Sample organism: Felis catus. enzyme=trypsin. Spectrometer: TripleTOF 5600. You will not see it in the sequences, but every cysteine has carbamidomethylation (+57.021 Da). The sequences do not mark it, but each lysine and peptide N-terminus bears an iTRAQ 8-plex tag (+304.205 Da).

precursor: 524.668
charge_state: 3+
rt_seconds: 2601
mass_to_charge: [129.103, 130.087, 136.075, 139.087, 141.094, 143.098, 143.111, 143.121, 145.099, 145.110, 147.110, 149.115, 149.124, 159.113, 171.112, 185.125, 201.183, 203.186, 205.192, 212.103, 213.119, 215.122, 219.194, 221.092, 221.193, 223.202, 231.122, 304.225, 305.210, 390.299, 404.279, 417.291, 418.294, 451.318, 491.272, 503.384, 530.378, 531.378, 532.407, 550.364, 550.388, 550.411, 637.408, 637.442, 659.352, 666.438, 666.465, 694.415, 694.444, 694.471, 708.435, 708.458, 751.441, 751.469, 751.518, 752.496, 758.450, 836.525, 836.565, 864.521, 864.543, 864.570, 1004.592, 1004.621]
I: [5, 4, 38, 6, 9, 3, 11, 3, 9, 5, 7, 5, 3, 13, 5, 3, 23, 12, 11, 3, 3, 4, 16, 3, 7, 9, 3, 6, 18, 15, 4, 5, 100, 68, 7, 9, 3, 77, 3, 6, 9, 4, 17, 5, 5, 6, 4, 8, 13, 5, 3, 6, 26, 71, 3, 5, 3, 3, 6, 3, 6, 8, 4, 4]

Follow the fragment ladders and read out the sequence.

The precursor ion at m/z 524.668 carries charge 3+, so its neutral mass is 1570.982 Da.

y ladder (C-terminus first), start = water + proton (19.018):
y1 451.318: +432.300 = K(+304.21)
y2 550.388: +99.070 = V
y3 637.408: +87.020 = S
y4 708.458: +71.050 = A
What remains between the final y ion and the whole peptide (MH+)? 863.53 = an unread stretch

b fragments, read from the N-terminus, starting with one proton (1.007):
b1 418.294: +417.287 = L/I with the terminal +304.21
b2 531.378: +113.084 = L/I
b3 694.444: +163.066 = Y
b4 751.469: +57.025 = G
b5 864.543: +113.074 = L/I

So the match is LLYGLASVK, and its mass works out to 1570.991 Da. The mass differences alone cannot distinguish L from I.

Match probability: 0.99
Fragment assignments: 136.075: imm Y; 171.112: int(GL); 221.092: int(YG); 305.210: whole tag; 390.299: a1; 418.294: b1; 451.318: y1; 503.384: a2; 531.378: b2; 550.388: y2; 637.408: y3; 666.438: a3; 694.444: b3; 708.458: y4; 751.469: b4; 864.543: b5; 1004.621: b7-H2O